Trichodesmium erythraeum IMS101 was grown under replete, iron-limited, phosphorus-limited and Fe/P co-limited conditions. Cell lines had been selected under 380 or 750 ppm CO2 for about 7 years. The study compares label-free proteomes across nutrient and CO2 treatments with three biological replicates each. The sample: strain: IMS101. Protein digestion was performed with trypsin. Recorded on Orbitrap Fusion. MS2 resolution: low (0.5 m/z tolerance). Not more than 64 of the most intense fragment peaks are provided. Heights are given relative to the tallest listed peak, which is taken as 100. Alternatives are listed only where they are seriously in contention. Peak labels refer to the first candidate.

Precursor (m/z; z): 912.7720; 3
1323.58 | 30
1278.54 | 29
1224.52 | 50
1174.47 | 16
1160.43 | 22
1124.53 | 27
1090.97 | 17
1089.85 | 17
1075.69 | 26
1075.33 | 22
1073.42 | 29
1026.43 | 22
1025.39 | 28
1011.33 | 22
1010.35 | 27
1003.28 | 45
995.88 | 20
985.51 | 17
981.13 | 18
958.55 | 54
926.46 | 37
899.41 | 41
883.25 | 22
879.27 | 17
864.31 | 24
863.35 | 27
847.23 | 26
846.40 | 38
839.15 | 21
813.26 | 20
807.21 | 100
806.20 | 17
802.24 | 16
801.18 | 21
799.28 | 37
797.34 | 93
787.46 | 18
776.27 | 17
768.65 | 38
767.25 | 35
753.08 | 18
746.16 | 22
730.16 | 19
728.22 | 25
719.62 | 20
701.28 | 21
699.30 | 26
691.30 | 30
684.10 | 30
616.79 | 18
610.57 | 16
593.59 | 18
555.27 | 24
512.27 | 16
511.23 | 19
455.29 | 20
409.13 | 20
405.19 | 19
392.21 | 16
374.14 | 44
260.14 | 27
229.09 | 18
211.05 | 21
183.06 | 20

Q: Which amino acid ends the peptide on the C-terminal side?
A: R (arginine).

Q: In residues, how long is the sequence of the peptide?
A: Number of residues: 24.

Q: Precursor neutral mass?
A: 2735.294 Da = 3 × (m/z − 1.00728).

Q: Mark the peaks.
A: {"y7": 863.35, "y8": 1010.35, "y11": 1323.58, "b5": 555.27, "b7": 797.34, "b9": 1025.39, "b15++": 807.21, "b21++": 1160.43, "b22++": 1224.52, "y8 isotope": 1011.33, "b9 isotope": 1026.43}

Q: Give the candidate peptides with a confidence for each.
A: RNANVEILDEDGSTVLFQSTEENR
Chance of being right: 98%

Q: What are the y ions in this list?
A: y7, y8 and y11.

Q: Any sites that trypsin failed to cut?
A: Missed after R1; count 1.